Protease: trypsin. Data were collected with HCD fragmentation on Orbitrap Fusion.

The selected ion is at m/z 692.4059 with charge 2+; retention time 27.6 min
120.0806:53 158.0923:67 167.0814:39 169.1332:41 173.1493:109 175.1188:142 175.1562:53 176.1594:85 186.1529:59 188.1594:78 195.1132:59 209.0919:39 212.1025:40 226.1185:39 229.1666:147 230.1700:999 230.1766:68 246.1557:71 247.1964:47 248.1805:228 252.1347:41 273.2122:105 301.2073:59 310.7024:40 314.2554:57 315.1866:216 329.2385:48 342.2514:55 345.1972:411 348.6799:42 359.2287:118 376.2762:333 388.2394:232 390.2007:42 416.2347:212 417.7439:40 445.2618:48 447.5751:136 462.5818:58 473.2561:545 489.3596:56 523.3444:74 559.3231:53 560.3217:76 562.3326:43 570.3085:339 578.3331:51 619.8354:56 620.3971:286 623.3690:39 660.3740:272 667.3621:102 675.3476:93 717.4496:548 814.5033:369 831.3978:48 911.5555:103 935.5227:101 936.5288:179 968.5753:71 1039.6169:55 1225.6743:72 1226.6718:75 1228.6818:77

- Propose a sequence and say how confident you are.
  #1 (+229.16)-DAGPPPPFK(+229.16) | 99%

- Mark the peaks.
  230.1700 [tag ion]; 717.4496 [y4]; 473.2561 [b3]; 345.1972 [b1]; 814.5033 [y5]; 570.3085 [b4]; 376.2762 [y1]; 620.3971 [y3]; 388.2394 [a2]; 416.2347 [b2]; 359.2287 [y4^2]; 911.5555 [y6]; 667.3621 [b5]; 523.3444 [y2]; 968.5753 [y7]; 195.1132 [int(PP)]; 1039.6169 [y8]; 120.0806 [imm(F)]; 445.2618 [a3]; 252.1347 [int(GPP)]; 226.1185 [int(AGP)]

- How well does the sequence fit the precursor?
  Calculated m/z 692.4055 implies an error of +0.6 ppm.

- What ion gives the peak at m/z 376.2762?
  The m/z 376.2762 peak is y1, meaning the last residue (K), charge 1+.

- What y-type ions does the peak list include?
  y1, y2, y3, y4, y5, y6, y7 and y8.

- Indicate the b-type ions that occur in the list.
  b1, b2, b3, b4 and b5.